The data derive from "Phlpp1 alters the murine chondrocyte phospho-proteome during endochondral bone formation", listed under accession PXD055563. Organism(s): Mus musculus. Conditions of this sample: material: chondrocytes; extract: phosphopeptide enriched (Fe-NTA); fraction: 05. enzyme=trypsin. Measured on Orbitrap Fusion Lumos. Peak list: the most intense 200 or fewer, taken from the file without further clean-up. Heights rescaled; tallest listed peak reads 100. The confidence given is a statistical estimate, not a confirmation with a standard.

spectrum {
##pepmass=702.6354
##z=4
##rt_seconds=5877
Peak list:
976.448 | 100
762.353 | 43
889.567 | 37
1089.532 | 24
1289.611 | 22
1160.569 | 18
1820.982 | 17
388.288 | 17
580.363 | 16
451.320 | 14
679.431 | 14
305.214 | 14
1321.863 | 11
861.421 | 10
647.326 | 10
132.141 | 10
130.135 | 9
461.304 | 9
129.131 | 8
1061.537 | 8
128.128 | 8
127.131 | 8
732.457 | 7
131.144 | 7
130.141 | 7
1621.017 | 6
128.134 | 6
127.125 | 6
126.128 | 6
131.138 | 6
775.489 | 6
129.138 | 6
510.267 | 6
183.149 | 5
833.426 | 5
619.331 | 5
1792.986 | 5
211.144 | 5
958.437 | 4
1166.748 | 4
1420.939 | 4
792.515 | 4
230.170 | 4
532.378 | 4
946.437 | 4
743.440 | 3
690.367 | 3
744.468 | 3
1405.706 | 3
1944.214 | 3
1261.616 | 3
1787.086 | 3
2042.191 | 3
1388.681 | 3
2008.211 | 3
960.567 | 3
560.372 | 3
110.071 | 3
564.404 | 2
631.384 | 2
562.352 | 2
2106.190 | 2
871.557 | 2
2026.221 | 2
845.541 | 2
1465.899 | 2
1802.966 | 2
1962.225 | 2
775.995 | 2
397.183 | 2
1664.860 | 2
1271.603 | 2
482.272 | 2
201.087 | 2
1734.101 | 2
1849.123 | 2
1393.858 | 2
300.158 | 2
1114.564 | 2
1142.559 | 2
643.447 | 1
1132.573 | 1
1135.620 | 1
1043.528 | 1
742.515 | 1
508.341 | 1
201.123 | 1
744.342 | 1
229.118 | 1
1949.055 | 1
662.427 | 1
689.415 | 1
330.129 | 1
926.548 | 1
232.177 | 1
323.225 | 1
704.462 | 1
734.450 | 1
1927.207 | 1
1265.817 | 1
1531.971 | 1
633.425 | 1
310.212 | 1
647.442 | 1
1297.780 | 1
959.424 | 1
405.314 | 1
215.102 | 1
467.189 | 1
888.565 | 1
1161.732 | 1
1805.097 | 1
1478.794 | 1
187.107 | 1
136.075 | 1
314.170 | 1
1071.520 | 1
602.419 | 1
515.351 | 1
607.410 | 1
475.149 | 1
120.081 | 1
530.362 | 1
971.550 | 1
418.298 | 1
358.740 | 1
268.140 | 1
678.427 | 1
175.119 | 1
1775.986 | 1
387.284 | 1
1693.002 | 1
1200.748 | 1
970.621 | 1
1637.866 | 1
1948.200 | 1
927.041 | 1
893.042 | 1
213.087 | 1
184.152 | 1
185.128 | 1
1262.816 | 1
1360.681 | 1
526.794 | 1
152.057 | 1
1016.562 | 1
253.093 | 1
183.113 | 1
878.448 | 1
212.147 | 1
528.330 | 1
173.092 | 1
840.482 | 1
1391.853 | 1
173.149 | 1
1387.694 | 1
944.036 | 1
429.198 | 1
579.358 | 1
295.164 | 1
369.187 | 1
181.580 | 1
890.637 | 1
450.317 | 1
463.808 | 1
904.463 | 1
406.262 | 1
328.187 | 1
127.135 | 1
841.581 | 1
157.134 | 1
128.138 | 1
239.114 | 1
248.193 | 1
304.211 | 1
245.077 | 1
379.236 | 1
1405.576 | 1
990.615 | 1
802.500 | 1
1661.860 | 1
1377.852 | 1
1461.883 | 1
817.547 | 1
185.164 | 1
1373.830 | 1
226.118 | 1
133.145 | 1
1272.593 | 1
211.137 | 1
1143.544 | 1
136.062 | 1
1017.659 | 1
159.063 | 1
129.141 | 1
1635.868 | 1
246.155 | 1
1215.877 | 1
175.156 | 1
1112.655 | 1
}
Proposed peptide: [+42.0106]-S[+79.9663]RELHDVDLAEVK[+304.2071]PLVEK[+304.2071]
ID confidence: 99%
Lower-ranked matches: none
Formula: C109[13C]14H206N27[15N]4O40P; Calculated mass: 2806.5127 Da; Mass error: -0.1 ppm; Share of listed intensity explained: 74%; Bond coverage: 12 of 17; Observed mass: 2806.512 Da; Residues whose order the peaks leave open: S1-D6
Annotation: b8-H3PO4 (976.448); b6-H3PO4 (762.353); y5 (889.567); b9-H3PO4 (1089.532); b11-H3PO4 (1289.611); b10-H3PO4 (1160.569); b13-H3PO4 (1820.982); y2 (580.363); y1 (451.320); y3 (679.431); cleaved tag (305.214); y6 (1321.863); b7-H3PO4 (861.421); b5-H3PO4 (647.326); tag reporter (132.141); tag reporter (130.135); tag reporter (129.131); tag reporter (128.128); tag reporter (127.131); int(AEVK[+304.2071]) (732.457); tag reporter (131.144); tag reporter (130.141); y9 (1621.017); tag reporter (128.134); tag reporter (127.125); tag reporter (126.128); tag reporter (131.138); y8++ (775.489); tag reporter (129.138); b4-H3PO4 (510.267); int(PL-CO) (183.149); int(PL) (211.144); y7 (1420.939); y4 (792.515); int(VK[+304.2071]) (532.378); b12-H3PO4 (1388.681); imm H (110.071); y2-H2O (562.352); y5-H2O (871.557); y8++ iso1 (775.995); b3-H3PO4 (397.183); int(AE) (201.087); y10 (1734.101); y11 (1849.123); int(DLA) (300.158); int(K[+304.2071]PL) (643.447); int(VK[+304.2071]PL) (742.515); int(DL-CO) (201.123); int(DL) (229.118); int(DVD) (330.129); y8-H2O (1531.971); int(PLV) (310.212); int(DV) (215.102); int(HDVD) (467.189); int(DV-CO) (187.107); int(LAE) (314.170); int(K[+304.2071]P) (530.362); b2-H3PO4 (268.140); y12 (1948.200); int(PL-CO) iso1 (184.152); int(LA) (185.128); int(HD) (253.093); int(PL) iso1 (212.147); int(AE-CO) (173.092); int(DLAE) (429.198); int(VDL) (328.187); tag reporter (127.135); int(LA-CO) (157.134); tag reporter (128.138); y9-NH3++ (802.500); tag reporter (133.145); tag reporter (129.141)